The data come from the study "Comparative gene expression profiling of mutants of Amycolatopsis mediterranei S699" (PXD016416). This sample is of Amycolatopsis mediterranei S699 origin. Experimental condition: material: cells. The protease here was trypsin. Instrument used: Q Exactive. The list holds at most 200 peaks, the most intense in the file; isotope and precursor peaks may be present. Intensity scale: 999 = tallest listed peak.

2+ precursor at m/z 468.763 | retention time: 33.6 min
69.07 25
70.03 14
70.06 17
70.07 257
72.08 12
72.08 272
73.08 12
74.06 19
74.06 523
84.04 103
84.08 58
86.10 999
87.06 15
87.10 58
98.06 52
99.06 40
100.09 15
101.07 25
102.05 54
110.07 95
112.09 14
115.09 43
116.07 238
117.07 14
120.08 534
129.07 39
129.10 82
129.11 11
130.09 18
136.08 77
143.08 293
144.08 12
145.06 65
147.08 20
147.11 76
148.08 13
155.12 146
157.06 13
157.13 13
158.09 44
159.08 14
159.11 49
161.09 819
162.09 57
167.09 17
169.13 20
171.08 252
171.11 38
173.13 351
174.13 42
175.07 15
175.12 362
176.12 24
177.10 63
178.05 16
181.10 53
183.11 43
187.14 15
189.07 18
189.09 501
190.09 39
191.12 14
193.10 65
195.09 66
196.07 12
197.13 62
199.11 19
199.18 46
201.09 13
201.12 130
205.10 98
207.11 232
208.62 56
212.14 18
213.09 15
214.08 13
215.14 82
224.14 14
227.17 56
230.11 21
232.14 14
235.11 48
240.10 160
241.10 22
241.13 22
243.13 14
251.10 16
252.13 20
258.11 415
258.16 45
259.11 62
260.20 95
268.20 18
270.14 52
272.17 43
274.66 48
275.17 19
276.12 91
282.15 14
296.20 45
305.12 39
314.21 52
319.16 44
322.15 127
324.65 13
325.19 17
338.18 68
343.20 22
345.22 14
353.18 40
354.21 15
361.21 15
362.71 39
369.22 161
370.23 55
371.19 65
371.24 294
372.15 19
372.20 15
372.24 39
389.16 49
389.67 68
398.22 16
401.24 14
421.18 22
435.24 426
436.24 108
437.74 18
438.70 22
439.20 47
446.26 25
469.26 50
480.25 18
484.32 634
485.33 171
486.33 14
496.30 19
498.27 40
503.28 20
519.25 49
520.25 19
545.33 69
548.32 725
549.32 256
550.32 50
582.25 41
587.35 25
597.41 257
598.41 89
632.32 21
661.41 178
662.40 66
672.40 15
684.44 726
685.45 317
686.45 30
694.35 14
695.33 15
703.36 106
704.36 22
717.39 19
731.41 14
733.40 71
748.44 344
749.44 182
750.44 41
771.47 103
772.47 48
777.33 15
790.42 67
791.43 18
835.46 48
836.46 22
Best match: TSSILLM(+15.99)R - almost certain
Modifications: oxidation on M7 | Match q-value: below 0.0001 | Neutral mass: 935.511 Da
Peak identities:
a(1)	74.06
imm L/I	86.10
imm L/I isotope	87.10
imm R-17	112.09
int(SS-28)	147.08
int(SS-18)	157.06
y(1)-17	158.09
a(2)	161.09
a(2) isotope	162.09
b(2)-18	171.08
int(SI-28)	173.13
int(SI-28) isotope	174.13
int(SS)	175.07
y(1)	175.12
y(1) isotope	176.12
int(SI-18)	183.11
b(2)	189.09
b(2) isotope	190.09
int(IL-28)	199.18
int(SI)	201.12
int(IL)	227.17
b(3)-18	258.11
y(2)-64	258.16
b(3)-18 isotope	259.11
y(4)^2	274.66
y(4)^2 isotope	275.17
b(3)	276.12
int(SIL-18)	296.20
y(2)-17	305.12
int(SIL)	314.21
y(2)	322.15
b(4)-18	371.19
y(3)-64	371.24
b(4)-18 isotope	372.20
y(3)-64 isotope	372.24
y(3)	435.24
y(3) isotope	436.24
y(4)-64	484.32
y(4)-64 isotope	485.33
y(4)-64 2nd isotope	486.33
y(4)	548.32
y(4) isotope	549.32
y(5)-64	597.41
y(5)-64 isotope	598.41
y(5)	661.41
y(6)-64	684.44
y(6)-64 isotope	685.45
y(6)-64 2nd isotope	686.45
y(6)-17	731.41
y(6)	748.44
y(6) isotope	749.44
y(7)-64	771.47